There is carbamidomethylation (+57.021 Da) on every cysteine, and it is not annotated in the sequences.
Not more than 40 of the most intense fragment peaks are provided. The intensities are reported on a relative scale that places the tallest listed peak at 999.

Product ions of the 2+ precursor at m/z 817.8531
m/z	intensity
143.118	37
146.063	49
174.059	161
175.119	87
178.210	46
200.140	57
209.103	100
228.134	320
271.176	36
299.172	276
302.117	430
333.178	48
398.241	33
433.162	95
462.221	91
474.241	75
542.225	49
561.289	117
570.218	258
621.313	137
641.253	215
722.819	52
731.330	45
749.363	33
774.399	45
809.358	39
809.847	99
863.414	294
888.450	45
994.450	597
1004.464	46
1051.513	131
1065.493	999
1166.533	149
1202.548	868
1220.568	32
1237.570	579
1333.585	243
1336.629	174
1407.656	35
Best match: [+42.0106]-MQMHAMNQFGNQR
ID confidence: high, 99%
Close rivals: n/a
Molecular formula: C66H103N23O20S3
Calculated mass: 1633.6912 Da
Mass error: +0.3 ppm
Explained intensity: 66%
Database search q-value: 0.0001
Source protein: Hrp65 protein-like (LOC113497793, A0A7E5VYF5)
Species: Trichoplusia ni
Measured neutral mass: 1633.692 Da
Residues the ladder does not order: G10-Q12
Identified fragments:
1065.493,y(9)
1202.548,y(10)
994.450,y(8)
302.117,b(2)
863.414,y(7)
570.218,b(4)
1333.585,y(11)
641.253,b(5)
174.059,b(1)
621.313,y(5)
209.103,int HA
433.162,b(3)
175.119,y(1)
474.241,y(4)
722.819,y(12)-NH3²⁺
542.225,a(4)
146.063,a(1)
731.330,y(12)²⁺
749.363,y(6)

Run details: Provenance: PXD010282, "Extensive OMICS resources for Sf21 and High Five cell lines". Organisms in this study: Spodoptera frugiperda and Trichoplusia ni. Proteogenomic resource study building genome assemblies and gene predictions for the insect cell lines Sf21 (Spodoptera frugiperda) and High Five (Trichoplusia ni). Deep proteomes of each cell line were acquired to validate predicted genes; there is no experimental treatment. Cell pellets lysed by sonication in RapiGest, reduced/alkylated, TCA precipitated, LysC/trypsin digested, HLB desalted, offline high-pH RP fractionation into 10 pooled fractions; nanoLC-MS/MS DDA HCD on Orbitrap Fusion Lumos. Conditions of this sample: strain: High Five; material: cells; extract: tryptic peptides, high pH reversed-phase prefractionated; method: MaxQuant Andromeda peak list, HCD FTMS. The proteins had been digested by trypsin. The software merged each recognised isotope cluster into one peak at charge 1.